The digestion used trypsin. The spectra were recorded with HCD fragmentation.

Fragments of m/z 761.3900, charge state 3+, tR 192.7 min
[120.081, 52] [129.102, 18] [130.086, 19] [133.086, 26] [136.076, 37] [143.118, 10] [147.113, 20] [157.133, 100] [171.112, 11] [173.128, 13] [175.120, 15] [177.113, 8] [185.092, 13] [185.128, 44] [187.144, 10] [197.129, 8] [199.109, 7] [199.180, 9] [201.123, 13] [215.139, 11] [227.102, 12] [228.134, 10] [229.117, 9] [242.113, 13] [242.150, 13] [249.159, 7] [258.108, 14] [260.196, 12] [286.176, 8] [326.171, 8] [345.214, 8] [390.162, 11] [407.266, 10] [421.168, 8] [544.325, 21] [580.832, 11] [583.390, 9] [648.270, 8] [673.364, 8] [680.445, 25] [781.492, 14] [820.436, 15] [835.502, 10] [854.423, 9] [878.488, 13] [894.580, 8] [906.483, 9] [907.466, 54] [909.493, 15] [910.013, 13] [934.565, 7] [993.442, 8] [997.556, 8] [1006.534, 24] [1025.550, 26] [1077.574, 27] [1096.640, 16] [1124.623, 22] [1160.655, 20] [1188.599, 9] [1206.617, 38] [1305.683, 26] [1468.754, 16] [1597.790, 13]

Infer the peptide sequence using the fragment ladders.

Taking the precursor at m/z 761.3900 with its charge of 3+, we get a neutral mass of 2281.148 Da.

From a start of water plus a proton (19.018), the y ions read from the C-terminal end:
y1 147.113: +128.095 = K
y2 260.196: +113.083 = L/I
y3 407.266: +147.070 = F
y4 544.325: +137.059 = H
y5 673.364: +129.039 = perhaps E
y6 820.436: +147.072 = F
y7 907.466: +87.030 = S
y8 1006.534: +99.068 = V
y9 1077.574: +71.040 = A
y10 1206.617: +129.043 = E
y11 1305.683: +99.066 = V
y12 1468.754: +163.071 = Y
y13 1597.790: +129.036 = E
Going from the last y ion to the whole peptide (MH+): 684.37 = an unread stretch

b-ion series, N-terminus onward, starting at 1.007 (a proton):
b2 185.128: +184.121 = a gap that fits A + L/I (order open)
b3 286.176: +101.048 = T

Between the cleavages of b 286.176 and y 1597.790, by the precursor mass: 399.20 = an unread stretch

The steps fix [184.121]T[399.20]EYVEAVSF[129.039]HFLK, where a mass stands for residues that they leave open. L is written for L/I.

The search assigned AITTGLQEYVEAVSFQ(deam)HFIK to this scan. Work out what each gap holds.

The gap of 184.121 is AI, calculated 184.121.
The gap of 399.20 is TGLQ, calculated 399.212.
The gap of 129.039 is Q(deam), calculated 129.043.
Total: 2281.163 Da calculated, 2281.148 Da from the precursor.

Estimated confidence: 99%
Peak identities:
  157.133 a(2)
  907.466 y(7)
  120.081 immonium F
  185.128 b(2)
  1206.617 y(10)
  136.076 immonium Y
  1077.574 y(9)
  1305.683 y(11)
  1006.534 y(8)
  544.325 y(4)
  147.113 y(1)
  130.086 y(1)-NH3
  129.102 y(1)-H2O
  1468.754 y(12)
  820.436 y(6)
  258.108 QE internal
  1597.790 y(13)
  242.150 LQ internal
  201.123 VE-CO internal
  260.196 y(2)
  171.112 GL internal
  215.139 IT internal
  407.266 y(3)
  143.118 GL-CO internal
  187.144 IT-CO internal
  229.117 VE internal
  854.423 y(14)-H2O^2+
  197.129 IT-H2O internal
  673.364 y(5)
  286.176 b(3)